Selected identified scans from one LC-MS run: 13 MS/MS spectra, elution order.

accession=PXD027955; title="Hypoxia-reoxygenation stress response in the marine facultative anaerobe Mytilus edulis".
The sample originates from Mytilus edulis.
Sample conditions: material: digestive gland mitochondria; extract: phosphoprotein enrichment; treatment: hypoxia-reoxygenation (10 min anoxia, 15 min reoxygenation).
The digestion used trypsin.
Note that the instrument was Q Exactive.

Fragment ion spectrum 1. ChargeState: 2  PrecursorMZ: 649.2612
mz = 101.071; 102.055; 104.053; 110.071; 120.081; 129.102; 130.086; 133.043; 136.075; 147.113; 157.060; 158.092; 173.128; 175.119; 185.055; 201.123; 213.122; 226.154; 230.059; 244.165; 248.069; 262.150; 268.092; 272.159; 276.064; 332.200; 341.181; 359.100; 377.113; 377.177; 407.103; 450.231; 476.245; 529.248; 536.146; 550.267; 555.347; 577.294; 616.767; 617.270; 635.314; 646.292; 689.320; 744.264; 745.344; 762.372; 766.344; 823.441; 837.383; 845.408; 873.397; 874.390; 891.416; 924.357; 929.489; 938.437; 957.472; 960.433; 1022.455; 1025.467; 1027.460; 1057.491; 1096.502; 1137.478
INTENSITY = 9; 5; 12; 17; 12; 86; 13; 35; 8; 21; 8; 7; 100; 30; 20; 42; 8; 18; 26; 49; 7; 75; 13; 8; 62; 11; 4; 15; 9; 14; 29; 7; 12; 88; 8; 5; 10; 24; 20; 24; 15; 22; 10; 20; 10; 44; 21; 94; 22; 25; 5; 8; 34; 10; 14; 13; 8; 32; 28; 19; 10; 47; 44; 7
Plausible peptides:
* C[+57.0215]DMENATVDSR (prob. 99%)
Modifications: carbamidomethylation on C1
Species: Mytilus edulis
Neutral mass: 1296.508 Da
Marked peaks:
| m/z | ion |
|---|---|
| 102.055 | immonium E |
| 104.053 | immonium M |
| 133.043 | a1 |
| 158.092 | y1-NH3 |
| 175.119 | y1 |
| 248.069 | a2 |
| 262.150 | y2 |
| 272.159 | internal ATV |
| 276.064 | b2 |
| 377.177 | y3 |
| 407.103 | b3 |
| 476.245 | y4 |
| 536.146 | b4 |
| 577.294 | y5 |
| 745.344 | y7-NH3 |
| 762.372 | y7 |
| 873.397 | y8-H2O |
| 874.390 | y8-NH3 |
| 891.416 | y8 |
| 1022.455 | y9 |
| 1137.478 | y10 |

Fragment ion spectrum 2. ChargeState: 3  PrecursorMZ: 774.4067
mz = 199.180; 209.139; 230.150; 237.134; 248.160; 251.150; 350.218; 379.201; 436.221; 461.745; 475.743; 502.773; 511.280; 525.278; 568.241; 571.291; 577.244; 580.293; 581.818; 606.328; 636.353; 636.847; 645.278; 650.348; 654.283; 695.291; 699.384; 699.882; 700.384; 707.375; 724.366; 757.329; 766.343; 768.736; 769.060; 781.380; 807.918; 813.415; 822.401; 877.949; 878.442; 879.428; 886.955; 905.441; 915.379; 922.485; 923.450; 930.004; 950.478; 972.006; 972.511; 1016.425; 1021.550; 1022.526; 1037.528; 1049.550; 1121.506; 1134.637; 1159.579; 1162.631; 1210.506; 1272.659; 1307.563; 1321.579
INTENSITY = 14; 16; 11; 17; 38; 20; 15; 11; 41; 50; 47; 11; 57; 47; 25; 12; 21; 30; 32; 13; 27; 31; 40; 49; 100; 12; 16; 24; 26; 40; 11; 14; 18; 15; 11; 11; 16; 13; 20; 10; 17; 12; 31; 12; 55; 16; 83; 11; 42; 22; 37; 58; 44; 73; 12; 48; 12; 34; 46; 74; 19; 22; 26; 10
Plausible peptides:
* IKADRDNHVLHVTDTGIGMTK (prob. 99%)
Modifications: none
Species: Mytilus edulis
Neutral mass: 2320.198 Da
Marked peaks:
| m/z | ion |
|---|---|
| 209.139 | internal HV-CO |
| 230.150 | y2-H2O |
| 237.134 | internal HV |
| 248.160 | y2 |
| 251.150 | internal LH |
| 350.218 | internal HVL |
| 379.201 | y3 |
| 436.221 | y4 |
| 475.743 | b8²⁺ |
| 525.278 | b9²⁺ |
| 571.291 | y11-H2O²⁺ |
| 580.293 | y11²⁺ |
| 581.818 | b10²⁺ |
| 606.328 | y6 |
| 650.348 | b11²⁺ |
| 699.384 | b6 |
| 699.882 | b12²⁺ |
| 700.384 | b12²⁺ isotope |
| 707.375 | y7 |
| 768.736 | parent-NH3³⁺ |
| 807.918 | b14²⁺ |
| 813.415 | b7 |
| 822.401 | y8 |
| 877.949 | b16-H2O²⁺ |
| 878.442 | b16-NH3²⁺ |
| 886.955 | b16²⁺ |
| 905.441 | y9-H2O |
| 922.485 | a8 |
| 923.450 | y9 |
| 950.478 | b8 |
| 972.006 | b18²⁺ |
| 972.511 | b18²⁺ isotope |
| 1021.550 | a9 |
| 1022.526 | y10 |
| 1037.528 | b19²⁺ |
| 1049.550 | b9 |
| 1134.637 | a10 |
| 1159.579 | y11 |
| 1162.631 | b10 |
| 1272.659 | y12 |
Probably co-isolated: ELPGHTGYLSC[+57.0215]C[+57.0215]R, 2+, precursor 775.35. Ions: y5 695.291, y7 915.379, y8 1016.425, y10 1210.506, y11 1307.563

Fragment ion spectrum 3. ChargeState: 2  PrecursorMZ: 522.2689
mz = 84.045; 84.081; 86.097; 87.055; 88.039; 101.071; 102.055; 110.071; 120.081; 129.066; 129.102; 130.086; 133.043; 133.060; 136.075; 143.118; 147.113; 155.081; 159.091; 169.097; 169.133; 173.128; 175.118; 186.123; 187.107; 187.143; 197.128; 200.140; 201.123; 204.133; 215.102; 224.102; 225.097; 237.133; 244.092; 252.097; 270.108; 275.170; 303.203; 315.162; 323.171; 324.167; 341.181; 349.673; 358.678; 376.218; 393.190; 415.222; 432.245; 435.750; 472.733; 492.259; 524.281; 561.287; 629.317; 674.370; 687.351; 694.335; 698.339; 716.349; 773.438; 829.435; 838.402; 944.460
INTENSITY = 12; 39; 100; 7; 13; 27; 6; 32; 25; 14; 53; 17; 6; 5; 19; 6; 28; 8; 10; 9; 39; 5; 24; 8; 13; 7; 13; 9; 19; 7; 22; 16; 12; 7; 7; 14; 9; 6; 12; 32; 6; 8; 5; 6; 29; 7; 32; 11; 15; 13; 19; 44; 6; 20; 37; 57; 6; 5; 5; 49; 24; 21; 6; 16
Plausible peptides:
* VDLSHVSMR (prob. 99%)
Modifications: none
Neutral mass: 1042.523 Da
Marked peaks:
| m/z | ion |
|---|---|
| 86.097 | immonium L/I |
| 88.039 | immonium D |
| 110.071 | immonium H |
| 173.128 | internal LS-CO |
| 175.118 | y1 |
| 187.107 | a2 |
| 201.123 | internal LS |
| 215.102 | b2 |
| 225.097 | internal SH |
| 237.133 | internal HV |
| 315.162 | y5²⁺ |
| 324.167 | internal SHV |
| 349.673 | y6-H2O²⁺ |
| 358.678 | y6²⁺ |
| 393.190 | y3 |
| 415.222 | b4 |
| 472.733 | y8²⁺ |
| 492.259 | y4 |
| 629.317 | y5 |
| 698.339 | y6-H2O |
| 716.349 | y6 |
| 829.435 | y7 |
| 944.460 | y8 |

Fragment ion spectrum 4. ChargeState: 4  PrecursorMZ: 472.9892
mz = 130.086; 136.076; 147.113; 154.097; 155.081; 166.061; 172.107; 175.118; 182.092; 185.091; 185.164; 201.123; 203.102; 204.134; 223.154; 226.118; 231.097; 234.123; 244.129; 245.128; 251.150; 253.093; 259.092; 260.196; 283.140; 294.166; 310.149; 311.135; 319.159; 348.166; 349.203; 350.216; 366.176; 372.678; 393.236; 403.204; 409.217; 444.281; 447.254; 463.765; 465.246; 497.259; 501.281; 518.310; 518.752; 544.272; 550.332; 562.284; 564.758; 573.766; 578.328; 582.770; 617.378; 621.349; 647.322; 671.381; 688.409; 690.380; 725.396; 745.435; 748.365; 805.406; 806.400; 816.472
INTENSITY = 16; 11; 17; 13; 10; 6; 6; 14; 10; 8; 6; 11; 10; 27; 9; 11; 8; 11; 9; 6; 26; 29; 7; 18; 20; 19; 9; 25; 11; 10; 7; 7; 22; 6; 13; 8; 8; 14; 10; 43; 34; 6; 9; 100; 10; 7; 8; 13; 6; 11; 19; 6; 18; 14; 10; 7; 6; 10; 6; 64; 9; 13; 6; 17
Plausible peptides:
* VLHDLFETEDKDKDGK (prob. 99%)
Modifications: none
Species: Mytilus edulis
Neutral mass: 1887.928 Da
Marked peaks:
| m/z | ion |
|---|---|
| 130.086 | y1-NH3 |
| 147.113 | y1 |
| 185.164 | a2 |
| 204.134 | y2 |
| 319.159 | y3 |
| 350.216 | b3 |
| 366.176 | internal LHD |
| 403.204 | y7²⁺ |
| 447.254 | y4 |
| 465.246 | b4 |
| 544.272 | y5-H2O |
| 550.332 | a5 |
| 562.284 | y5 |
| 573.766 | y10-H2O²⁺ |
| 578.328 | b5 |
| 582.770 | y10²⁺ |
| 690.380 | y6 |
| 725.396 | b6 |
| 805.406 | y7 |
Probably co-isolated: QAGAVPFVR, 2+, precursor 472.77. Ions: y1 175.118, y4 518.310, y5 617.378, y6 688.409, y7 745.435, y8 816.472

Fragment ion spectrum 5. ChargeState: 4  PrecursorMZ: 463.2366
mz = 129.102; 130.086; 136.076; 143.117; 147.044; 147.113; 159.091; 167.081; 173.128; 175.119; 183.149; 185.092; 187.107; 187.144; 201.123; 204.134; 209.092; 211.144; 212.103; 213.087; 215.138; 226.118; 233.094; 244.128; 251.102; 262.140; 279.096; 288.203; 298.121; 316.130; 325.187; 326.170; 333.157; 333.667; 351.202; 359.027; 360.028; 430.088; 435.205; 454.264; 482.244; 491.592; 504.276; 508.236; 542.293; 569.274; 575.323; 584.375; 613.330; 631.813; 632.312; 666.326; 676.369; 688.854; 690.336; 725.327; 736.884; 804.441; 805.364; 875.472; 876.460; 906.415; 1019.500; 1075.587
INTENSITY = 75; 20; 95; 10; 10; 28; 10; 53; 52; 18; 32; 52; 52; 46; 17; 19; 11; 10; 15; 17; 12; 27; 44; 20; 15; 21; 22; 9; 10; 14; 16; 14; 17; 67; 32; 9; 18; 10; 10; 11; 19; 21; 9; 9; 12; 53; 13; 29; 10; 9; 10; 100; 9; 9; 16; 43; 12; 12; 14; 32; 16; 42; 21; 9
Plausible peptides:
* YDVPIDKITDDANKDK (prob. 99%)
Modifications: none
Species: Mytilus edulis
Neutral mass: 1848.917 Da
Marked peaks:
| m/z | ion |
|---|---|
| 129.102 | y1-H2O |
| 130.086 | y1-NH3 |
| 136.076 | immonium Y |
| 147.113 | y1 |
| 187.107 | y3-NH3²⁺ |
| 244.128 | y2-H2O |
| 251.102 | a2 |
| 262.140 | y2 |
| 279.096 | b2 |
| 326.170 | internal PID |
| 454.264 | internal PIDK |
| 491.592 | y13³⁺ |
| 504.276 | y4 |
| 575.323 | y5 |
| 631.813 | y11²⁺ |
| 632.312 | y11²⁺ isotope |
| 690.336 | y6 |
| 736.884 | y13²⁺ |
| 805.364 | y7 |
| 906.415 | y8 |
| 1019.500 | y9 |

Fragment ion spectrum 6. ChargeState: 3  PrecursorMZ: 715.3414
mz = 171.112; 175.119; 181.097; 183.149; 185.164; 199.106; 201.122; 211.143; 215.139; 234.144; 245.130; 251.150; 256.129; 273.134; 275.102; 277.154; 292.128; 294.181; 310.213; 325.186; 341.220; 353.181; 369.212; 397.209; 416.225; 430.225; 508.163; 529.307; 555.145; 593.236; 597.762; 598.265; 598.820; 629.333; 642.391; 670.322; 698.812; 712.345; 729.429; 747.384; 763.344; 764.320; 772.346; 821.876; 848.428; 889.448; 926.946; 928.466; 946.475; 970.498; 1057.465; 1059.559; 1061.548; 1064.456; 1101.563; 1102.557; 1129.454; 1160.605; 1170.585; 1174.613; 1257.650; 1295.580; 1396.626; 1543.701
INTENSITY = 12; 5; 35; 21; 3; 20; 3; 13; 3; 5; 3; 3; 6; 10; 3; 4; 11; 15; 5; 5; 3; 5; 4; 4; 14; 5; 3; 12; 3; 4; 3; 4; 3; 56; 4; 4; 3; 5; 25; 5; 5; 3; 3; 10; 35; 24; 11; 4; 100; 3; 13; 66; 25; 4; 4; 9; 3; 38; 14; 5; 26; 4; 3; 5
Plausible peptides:
* YQPIVFTTHGNSEC[+57.0215]IYSK (prob. 90%)
Modifications: carbamidomethylation on C14
Neutral mass: 2143.002 Da
Marked peaks:
| m/z | ion |
|---|---|
| 199.106 | y3²⁺ |
| 234.144 | y2 |
| 275.102 | b2-NH3 |
| 292.128 | b2 |
| 397.209 | y3 |
| 597.762 | y10²⁺ |
| 598.265 | y10²⁺ isotope |
| 670.322 | y5 |
| 698.812 | y12²⁺ |
| 763.344 | y13-H2O²⁺ |
| 772.346 | y13²⁺ |
| 821.876 | y14²⁺ |
| 926.946 | y16²⁺ |
| 1057.465 | y9 |
| 1295.580 | y11 |
| 1396.626 | y12 |
| 1543.701 | y13 |

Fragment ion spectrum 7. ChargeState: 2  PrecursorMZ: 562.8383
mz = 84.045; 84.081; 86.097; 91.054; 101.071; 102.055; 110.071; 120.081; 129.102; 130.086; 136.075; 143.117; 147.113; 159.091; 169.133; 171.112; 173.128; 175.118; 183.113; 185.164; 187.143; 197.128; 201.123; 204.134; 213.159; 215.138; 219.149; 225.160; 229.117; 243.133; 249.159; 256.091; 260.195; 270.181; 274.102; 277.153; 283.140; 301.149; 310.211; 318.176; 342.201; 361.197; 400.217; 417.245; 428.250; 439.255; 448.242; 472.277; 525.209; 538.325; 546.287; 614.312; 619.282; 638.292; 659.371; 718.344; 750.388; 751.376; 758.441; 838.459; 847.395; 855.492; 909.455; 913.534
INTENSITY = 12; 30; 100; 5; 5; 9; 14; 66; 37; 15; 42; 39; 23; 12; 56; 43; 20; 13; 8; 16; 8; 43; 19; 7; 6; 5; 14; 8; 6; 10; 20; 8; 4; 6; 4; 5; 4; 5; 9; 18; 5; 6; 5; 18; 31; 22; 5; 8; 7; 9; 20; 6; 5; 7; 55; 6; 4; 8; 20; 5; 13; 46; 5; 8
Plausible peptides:
* GLVPVIEVNGK (prob. 99%)
Modifications: none
Species: Mytilus edulis
Neutral mass: 1123.662 Da
Marked peaks:
| m/z | ion |
|---|---|
| 84.045 | immonium E-H2O |
| 84.081 | immonium K-NH3 |
| 86.097 | immonium L/I |
| 102.055 | immonium E |
| 129.102 | y1-H2O |
| 130.086 | y1-NH3 |
| 143.117 | a2 |
| 147.113 | y1 |
| 169.133 | internal VP-CO |
| 171.112 | b2 |
| 185.164 | internal LV-CO |
| 197.128 | internal VP |
| 201.123 | internal EV-CO |
| 204.134 | y2 |
| 213.159 | internal LV |
| 215.138 | internal IE-CO |
| 229.117 | internal EV |
| 243.133 | internal IE |
| 270.181 | b3 |
| 301.149 | y3-NH3 |
| 310.211 | internal LVP |
| 318.176 | y3 |
| 342.201 | internal VIE |
| 400.217 | y4-NH3 |
| 417.245 | y4 |
| 428.250 | y8²⁺ |
| 439.255 | internal PVIE |
| 538.325 | internal PVIEV |
| 546.287 | y5 |
| 659.371 | y6 |
| 758.441 | y7 |
| 838.459 | y8-NH3 |
| 855.492 | y8 |

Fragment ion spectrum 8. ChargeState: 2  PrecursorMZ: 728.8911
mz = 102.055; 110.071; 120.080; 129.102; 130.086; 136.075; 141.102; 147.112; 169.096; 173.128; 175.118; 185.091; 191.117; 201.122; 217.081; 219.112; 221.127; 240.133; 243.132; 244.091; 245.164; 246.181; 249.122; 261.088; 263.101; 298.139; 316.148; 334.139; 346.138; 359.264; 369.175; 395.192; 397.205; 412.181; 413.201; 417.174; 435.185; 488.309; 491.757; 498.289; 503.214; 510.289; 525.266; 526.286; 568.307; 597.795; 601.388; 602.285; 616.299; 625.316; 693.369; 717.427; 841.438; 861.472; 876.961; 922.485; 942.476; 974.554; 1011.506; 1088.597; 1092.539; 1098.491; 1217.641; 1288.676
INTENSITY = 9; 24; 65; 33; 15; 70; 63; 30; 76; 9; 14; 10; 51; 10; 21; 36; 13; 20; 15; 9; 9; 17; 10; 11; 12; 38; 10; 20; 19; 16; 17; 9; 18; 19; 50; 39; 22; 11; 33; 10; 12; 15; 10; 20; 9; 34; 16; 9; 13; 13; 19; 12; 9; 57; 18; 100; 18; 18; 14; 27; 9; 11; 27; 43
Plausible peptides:
* APAENIMELELVK (prob. 99%)
Modifications: none
Species: Mytilus edulis
Neutral mass: 1455.768 Da
Marked peaks:
| m/z | ion |
|---|---|
| 102.055 | immonium E |
| 129.102 | y1-H2O |
| 130.086 | y1-NH3 |
| 141.102 | a2 |
| 147.112 | y1 |
| 169.096 | b2 |
| 240.133 | b3 |
| 246.181 | y2 |
| 298.139 | internal PAE |
| 359.264 | y3 |
| 369.175 | b4 |
| 412.181 | internal PAEN |
| 488.309 | y4 |
| 503.214 | internal MELE |
| 525.266 | internal PAENI |
| 601.388 | y5 |
| 693.369 | y12²⁺ |
| 861.472 | y7 |
| 974.554 | y8 |
| 1088.597 | y9 |
| 1217.641 | y10 |
| 1288.676 | y11 |
Probably co-isolated: AFDTVPSIDIYSK, 2+, precursor 728.37. Ions: b2 219.112, b3 334.139, y3 397.205, b4 435.185, y4 510.289, y5 625.316, y8 922.485

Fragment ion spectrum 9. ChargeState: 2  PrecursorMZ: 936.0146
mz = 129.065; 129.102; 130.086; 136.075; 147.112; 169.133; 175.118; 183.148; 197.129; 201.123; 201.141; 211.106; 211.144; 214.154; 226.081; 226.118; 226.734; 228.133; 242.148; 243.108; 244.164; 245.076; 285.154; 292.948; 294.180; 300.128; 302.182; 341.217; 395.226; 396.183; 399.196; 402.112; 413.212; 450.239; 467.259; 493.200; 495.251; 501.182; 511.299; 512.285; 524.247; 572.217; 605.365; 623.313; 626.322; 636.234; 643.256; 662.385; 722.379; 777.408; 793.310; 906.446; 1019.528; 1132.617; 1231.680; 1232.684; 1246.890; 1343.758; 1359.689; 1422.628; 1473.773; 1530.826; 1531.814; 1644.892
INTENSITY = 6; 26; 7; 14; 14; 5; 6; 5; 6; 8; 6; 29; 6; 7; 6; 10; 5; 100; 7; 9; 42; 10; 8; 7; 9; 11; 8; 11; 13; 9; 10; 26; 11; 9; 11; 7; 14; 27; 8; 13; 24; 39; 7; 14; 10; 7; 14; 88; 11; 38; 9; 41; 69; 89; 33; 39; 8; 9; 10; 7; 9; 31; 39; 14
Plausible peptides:
* VQIGNQVIIEDGPLTFK (prob. 99%)
Modifications: none
Species: Mytilus edulis
Neutral mass: 1870.015 Da
Marked peaks:
| m/z | ion |
|---|---|
| 129.102 | y1-H2O |
| 130.086 | y1-NH3 |
| 147.112 | y1 |
| 183.148 | internal PL-CO |
| 211.106 | b2-NH3 |
| 211.144 | internal PL |
| 214.154 | internal QI-CO |
| 228.133 | b2 |
| 242.148 | internal QI |
| 243.108 | internal NQ |
| 245.076 | internal ED |
| 285.154 | internal IGN |
| 294.180 | y2 |
| 300.128 | internal GNQ |
| 341.217 | b3 |
| 395.226 | y3 |
| 399.196 | internal GNQV |
| 413.212 | internal QIGN |
| 495.251 | b5-NH3 |
| 512.285 | b5 |
| 605.365 | y5 |
| 623.313 | b6-NH3 |
| 662.385 | y6 |
| 722.379 | b7-NH3 |
| 777.408 | y7 |
| 906.446 | y8 |
| 1019.528 | y9 |
| 1132.617 | y10 |
| 1231.680 | y11 |
| 1232.684 | y11 isotope |
| 1473.773 | y13 |
| 1530.826 | y14 |

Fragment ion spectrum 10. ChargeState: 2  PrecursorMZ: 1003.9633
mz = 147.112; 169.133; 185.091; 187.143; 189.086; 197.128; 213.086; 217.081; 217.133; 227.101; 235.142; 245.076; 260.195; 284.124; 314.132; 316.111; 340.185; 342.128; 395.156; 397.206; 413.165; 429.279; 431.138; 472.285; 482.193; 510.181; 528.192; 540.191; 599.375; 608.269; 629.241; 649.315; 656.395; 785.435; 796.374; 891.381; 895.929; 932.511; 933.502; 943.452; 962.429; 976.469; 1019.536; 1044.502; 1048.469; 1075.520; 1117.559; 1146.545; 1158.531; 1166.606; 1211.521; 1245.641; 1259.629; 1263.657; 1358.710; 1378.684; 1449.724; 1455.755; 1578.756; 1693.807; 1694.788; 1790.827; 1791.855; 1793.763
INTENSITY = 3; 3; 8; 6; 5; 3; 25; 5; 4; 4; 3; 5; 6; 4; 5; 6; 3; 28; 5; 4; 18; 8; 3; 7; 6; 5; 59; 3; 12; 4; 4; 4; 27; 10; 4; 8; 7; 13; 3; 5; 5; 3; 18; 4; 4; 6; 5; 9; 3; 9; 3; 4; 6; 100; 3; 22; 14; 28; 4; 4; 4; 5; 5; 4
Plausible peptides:
* SEPDEADPFSFEGPEIIK (prob. 99%)
Modifications: none
Species: Mytilus edulis
Neutral mass: 2005.912 Da
Marked peaks:
| m/z | ion |
|---|---|
| 147.112 | y1 |
| 185.091 | internal PD-CO |
| 189.086 | a2 |
| 213.086 | internal PD |
| 217.081 | b2 |
| 227.101 | internal EP |
| 245.076 | internal DE |
| 260.195 | y2 |
| 284.124 | internal ADP |
| 314.132 | b3 |
| 316.111 | internal DEA |
| 340.185 | internal PEI |
| 342.128 | internal EPD |
| 397.206 | internal GPEI |
| 413.165 | internal PDEA |
| 431.138 | internal DEAD |
| 528.192 | internal PDEAD |
| 540.191 | b5-H2O |
| 599.375 | y5 |
| 608.269 | internal PFSFE |
| 629.241 | b6 |
| 656.395 | y6 |
| 785.435 | y7 |
| 895.929 | y16²⁺ |
| 932.511 | y8 |
| 1019.536 | y9 |
| 1166.606 | y10 |
| 1245.641 | y11-H2O |
| 1263.657 | y11 |
| 1378.684 | y12 |
| 1449.724 | y13 |
| 1578.756 | y14 |
| 1693.807 | y15 |
| 1790.827 | y16 |

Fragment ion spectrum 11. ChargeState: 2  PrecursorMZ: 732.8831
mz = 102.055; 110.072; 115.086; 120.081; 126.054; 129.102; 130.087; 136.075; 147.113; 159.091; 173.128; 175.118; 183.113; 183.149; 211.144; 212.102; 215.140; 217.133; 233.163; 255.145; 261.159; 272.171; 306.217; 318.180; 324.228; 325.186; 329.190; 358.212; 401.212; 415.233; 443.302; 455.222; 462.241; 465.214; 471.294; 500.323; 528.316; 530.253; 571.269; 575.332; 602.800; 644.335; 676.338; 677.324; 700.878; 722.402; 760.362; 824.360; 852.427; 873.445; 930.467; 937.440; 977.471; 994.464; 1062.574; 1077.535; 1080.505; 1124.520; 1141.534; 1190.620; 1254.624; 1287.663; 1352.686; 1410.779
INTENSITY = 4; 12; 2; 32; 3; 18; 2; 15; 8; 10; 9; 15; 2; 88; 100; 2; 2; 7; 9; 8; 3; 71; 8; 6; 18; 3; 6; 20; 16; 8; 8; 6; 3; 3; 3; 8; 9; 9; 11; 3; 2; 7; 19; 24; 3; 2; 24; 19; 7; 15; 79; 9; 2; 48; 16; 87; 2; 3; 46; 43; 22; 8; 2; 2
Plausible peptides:
* LPLFGLM[+15.9949]FEEPR (prob. 99%)
Modifications: oxidation on M7
Neutral mass: 1463.752 Da
Marked peaks:
| m/z | ion |
|---|---|
| 102.055 | immonium E |
| 120.081 | immonium F |
| 175.118 | y1 |
| 183.149 | a2 |
| 211.144 | b2 |
| 233.163 | internal LF-CO |
| 255.145 | y2-NH3 |
| 261.159 | internal LF |
| 272.171 | y2 |
| 306.217 | b3-H2O |
| 318.180 | internal LFG |
| 324.228 | b3 |
| 358.212 | internal PLF |
| 401.212 | y3 |
| 415.233 | internal PLFG |
| 443.302 | a4 |
| 465.214 | internal FGLM[+15.9949] |
| 471.294 | b4 |
| 500.323 | a5 |
| 528.316 | b5 |
| 530.253 | y4 |
| 571.269 | y9²⁺ |
| 644.335 | y11-CH4SO²⁺ |
| 676.338 | y11²⁺ |
| 677.324 | y5 |
| 700.878 | parent-CH4SO²⁺ |
| 760.362 | y6-CH4SO |
| 824.360 | y6 |
| 873.445 | y7-CH4SO |
| 930.467 | y8-CH4SO |
| 937.440 | y7 |
| 994.464 | y8 |
| 1077.535 | y9-CH4SO |
| 1141.534 | y9 |
| 1190.620 | y10-CH4SO |
| 1254.624 | y10 |
| 1287.663 | y11-CH4SO |

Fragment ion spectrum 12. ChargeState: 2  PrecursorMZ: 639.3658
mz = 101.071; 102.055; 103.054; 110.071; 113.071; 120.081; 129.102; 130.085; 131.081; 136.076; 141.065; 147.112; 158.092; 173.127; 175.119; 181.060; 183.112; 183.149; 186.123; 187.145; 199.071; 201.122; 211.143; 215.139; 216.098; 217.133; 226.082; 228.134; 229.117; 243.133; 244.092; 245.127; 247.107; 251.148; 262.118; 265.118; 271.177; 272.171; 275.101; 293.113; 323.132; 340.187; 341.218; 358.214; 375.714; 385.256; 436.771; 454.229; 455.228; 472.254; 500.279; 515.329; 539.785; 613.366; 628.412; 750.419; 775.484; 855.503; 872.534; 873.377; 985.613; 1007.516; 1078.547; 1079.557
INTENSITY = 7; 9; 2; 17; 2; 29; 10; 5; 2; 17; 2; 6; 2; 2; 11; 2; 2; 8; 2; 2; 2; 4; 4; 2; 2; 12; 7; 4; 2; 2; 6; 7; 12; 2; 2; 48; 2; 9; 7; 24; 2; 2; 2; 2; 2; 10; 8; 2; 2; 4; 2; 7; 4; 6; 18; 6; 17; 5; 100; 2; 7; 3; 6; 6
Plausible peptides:
* EYIPFLNLLR (prob. 99%)
Modifications: none
Species: Mytilus edulis
Neutral mass: 1276.717 Da
Marked peaks:
| m/z | ion |
|---|---|
| 102.055 | a1 |
| 120.081 | immonium F |
| 136.076 | immonium Y |
| 158.092 | y1-NH3 |
| 175.119 | y1 |
| 183.149 | internal IP-CO |
| 211.143 | internal IP |
| 217.133 | internal PF-CO |
| 228.134 | internal LN |
| 245.127 | internal PF |
| 265.118 | a2 |
| 271.177 | y2-NH3 |
| 275.101 | b2-H2O |
| 293.113 | b2 |
| 341.218 | internal LNL |
| 358.214 | internal IPF |
| 436.771 | y7²⁺ |
| 472.254 | internal PFLN |
| 515.329 | y4 |
| 628.412 | y5 |
| 775.484 | y6 |
| 855.503 | y7-NH3 |
| 872.534 | y7 |
| 985.613 | y8 |

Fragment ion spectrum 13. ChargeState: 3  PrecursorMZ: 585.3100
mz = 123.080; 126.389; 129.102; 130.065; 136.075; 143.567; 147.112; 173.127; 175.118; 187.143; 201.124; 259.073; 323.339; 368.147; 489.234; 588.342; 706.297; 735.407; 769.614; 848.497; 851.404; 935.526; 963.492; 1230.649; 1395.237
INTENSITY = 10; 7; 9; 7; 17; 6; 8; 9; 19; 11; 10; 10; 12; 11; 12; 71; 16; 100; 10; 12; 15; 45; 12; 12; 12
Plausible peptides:
* QM[+15.9949]ITDTISLFSNLVR (prob. 90%)
Modifications: oxidation on M2
Species: Mytilus edulis
Neutral mass: 1752.908 Da
Marked peaks:
| m/z | ion |
|---|---|
| 173.127 | internal IS-CO |
| 175.118 | y1 |
| 201.124 | internal IS |
| 259.073 | b2-NH3 |
| 588.342 | y5 |
| 706.297 | b6 |
| 735.407 | y6 |
| 848.497 | y7 |
| 935.526 | y8 |